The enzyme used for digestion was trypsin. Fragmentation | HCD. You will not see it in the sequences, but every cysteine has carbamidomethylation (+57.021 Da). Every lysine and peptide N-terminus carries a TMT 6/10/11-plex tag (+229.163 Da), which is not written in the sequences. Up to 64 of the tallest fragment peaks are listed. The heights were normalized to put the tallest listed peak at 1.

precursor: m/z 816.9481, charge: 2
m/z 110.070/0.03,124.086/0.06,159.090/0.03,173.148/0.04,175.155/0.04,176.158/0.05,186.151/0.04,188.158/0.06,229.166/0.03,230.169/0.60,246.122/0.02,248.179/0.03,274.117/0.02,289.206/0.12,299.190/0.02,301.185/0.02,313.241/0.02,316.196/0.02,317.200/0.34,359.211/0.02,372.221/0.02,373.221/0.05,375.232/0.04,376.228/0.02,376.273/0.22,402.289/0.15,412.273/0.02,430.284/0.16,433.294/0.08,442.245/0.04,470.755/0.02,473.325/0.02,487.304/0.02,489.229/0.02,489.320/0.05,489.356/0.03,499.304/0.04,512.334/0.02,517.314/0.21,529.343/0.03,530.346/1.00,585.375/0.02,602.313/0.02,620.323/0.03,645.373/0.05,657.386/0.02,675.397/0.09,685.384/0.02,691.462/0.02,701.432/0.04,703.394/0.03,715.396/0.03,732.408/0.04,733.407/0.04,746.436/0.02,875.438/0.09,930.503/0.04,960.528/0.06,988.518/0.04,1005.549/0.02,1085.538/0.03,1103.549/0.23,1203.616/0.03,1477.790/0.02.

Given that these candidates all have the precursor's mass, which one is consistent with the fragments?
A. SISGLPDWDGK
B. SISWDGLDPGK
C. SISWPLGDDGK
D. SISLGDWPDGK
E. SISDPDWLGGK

The answer is B, SISWDGLDPGK. The matched b and y ions number 7 for A, 14 for B, 9 for C, 9 for D and 7 for E.

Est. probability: 99%
Annotation: 159.090 is imm. W; 230.169 is tag ion; 246.122 is int(SW-CO); 274.117 is int(SW); 289.206 is a1; 317.200 is b1; 376.273 is y1; 402.289 is a2; 412.273 is b2-H2O; 430.284 is b2; 433.294 is y2; 489.320 is a3; 499.304 is b3-H2O; 512.334 is y3-H2O; 517.314 is b3; 530.346 is y3; 602.313 is y9 2+; 645.373 is y4; 675.397 is a4; 685.384 is b4-H2O; 703.394 is b4; 875.438 is b6; 930.503 is y7; 960.528 is a7; 988.518 is b7; 1085.538 is b8-H2O; 1103.549 is b8; 1203.616 is y9